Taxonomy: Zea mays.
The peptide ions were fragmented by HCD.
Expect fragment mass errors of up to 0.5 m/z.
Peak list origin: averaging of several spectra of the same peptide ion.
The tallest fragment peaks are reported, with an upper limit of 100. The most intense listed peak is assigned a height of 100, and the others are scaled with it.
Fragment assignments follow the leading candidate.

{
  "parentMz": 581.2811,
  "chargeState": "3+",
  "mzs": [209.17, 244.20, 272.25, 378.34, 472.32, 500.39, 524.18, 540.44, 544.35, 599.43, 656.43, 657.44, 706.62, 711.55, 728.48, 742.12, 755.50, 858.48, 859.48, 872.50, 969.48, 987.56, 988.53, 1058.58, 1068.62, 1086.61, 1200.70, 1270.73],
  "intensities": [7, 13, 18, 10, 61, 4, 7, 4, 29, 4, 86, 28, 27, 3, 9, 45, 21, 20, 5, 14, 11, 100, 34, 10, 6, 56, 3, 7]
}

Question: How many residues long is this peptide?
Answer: Number of residues: 15.

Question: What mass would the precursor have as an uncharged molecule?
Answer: Using (m/z − 1.00728) × 3, the mass is 1740.821 Da.

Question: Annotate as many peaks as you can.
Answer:
| m/z | ion |
|---|---|
| 987.56 | b9+ |
| 656.43 | y5+ |
| 472.32 | y3+ |
| 1086.61 | b10+ |
| 742.12 | y12++ |
| 988.53 | b9+ isotope |
| 657.44 | y5+ isotope |
| 706.62 | y11++ |
| 755.50 | y6+ |
| 858.48 | b8+ |
| 272.25 | y4++ |
| 969.48 | b9-H2O+ |
| 1058.58 | a10+ |
| 378.34 | y6++ |
| 1270.73 | b12+ |
| 524.18 | y13+++ |
| 1068.62 | b10-H2O+ |
| 859.48 | b8+ isotope |
| 711.55 | b7-H2O+ |

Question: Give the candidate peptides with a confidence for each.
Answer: DGSALREEEVLAHC(+57.02)R 0.99

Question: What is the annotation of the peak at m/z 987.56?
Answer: m/z 987.56 is labelled b9+, which refers to the first 9 residues (DGSALREEE), charge 1+.